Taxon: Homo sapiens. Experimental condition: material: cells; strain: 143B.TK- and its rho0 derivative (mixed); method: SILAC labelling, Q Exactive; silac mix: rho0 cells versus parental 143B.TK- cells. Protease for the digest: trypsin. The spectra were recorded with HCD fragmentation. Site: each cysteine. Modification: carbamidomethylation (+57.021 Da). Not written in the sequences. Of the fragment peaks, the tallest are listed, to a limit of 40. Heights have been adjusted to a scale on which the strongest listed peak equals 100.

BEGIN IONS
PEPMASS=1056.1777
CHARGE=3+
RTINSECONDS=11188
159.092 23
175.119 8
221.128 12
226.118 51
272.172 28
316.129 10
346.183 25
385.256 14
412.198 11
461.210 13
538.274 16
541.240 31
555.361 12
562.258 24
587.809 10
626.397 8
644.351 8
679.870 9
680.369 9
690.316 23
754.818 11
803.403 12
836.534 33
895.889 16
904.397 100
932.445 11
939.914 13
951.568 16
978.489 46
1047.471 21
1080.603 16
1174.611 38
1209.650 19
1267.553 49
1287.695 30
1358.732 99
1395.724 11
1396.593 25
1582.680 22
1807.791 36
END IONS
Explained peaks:
m/z 175.12: y1 +R
m/z 346.18: y3 +GN
m/z 461.21: y4 +D
m/z 562.26: y5 +T
m/z 690.32: y6 +Q
m/z 803.40: y7 +L
m/z 932.45: y8 +E
m/z 1047.47: y9 +D
m/z 1267.55: y11 +GY
m/z 1396.59: y12 +E
m/z 1582.68: y13 +W
m/z 1807.79: y15 +PQ
m/z 904.40: y15^2
m/z 939.91: y16^2 +A
m/z 978.49: b9
m/z 538.27: b10^2 +P
m/z 1174.61: b11 +V
m/z 587.81: b11^2
m/z 1287.70: b12 +L
m/z 644.35: b12^2
m/z 1358.73: b13 +A
m/z 679.87: b13^2
m/z 895.89: y15-NH3^2
m/z 226.12: int(PQ)
m/z 316.13: int(WE)
m/z 412.20: int(PQW)
m/z 541.24: int(PQWE)
m/z 159.09: immonium W
m/z 680.37: b13^2 M+1
Best hit: ELDALGHELPVLAPQWEGYDELQTDGNR picked at isotope +1 (good, 90%)
Theoretical neutral mass: 3164.5051 Da
Explained intensity: 81%
Backbone bonds with an ion: 16 of 27
From protein: BH3-interacting domain death agonist (BID, P55957)
Location: 36-63
Precursor neutral mass: 3165.511 Da (M+1 peak)
Stretches of unproven order: E1-L9, P14-Q15, G18-Y19, G26-N27